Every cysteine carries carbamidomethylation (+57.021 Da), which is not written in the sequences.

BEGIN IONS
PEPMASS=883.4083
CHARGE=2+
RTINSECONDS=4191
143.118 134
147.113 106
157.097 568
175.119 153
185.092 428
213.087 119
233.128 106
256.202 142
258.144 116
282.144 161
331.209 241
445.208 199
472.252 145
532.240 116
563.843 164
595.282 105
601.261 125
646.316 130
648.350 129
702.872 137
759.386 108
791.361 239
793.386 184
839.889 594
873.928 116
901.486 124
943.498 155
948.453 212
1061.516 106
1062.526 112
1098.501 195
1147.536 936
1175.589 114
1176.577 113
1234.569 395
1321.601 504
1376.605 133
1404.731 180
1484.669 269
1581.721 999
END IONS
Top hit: SPPYSSPQEFAQ(deam)DVGR (confidence 0.99)
Molecular formula: C77H112N20O28 | Error: +3.7 ppm | Bond coverage: 10 of 15 | Organism: Homo sapiens | Order taken from the database: P7-E9, A11-D13, V14-G15
Identified fragments: {"175.119": "y1", "331.209": "y3", "646.316": "y6", "793.386": "y7", "1147.536": "y10", "1234.569": "y11", "1321.601": "y12", "1484.669": "y13", "1581.721": "y14", "791.361": "y14(2+)", "839.889": "y15(2+)", "185.092": "b2", "282.144": "b3", "445.208": "b4", "532.240": "b5", "601.261": "b6-18", "157.097": "a2"}

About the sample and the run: Species of origin: Homo sapiens. Sample details: strain: NB4; material: cells; medium: RPMI-1640; method: label-free nanoLC-MS/MS, Q Exactive, Top10 HCD. Fragmentation by HCD.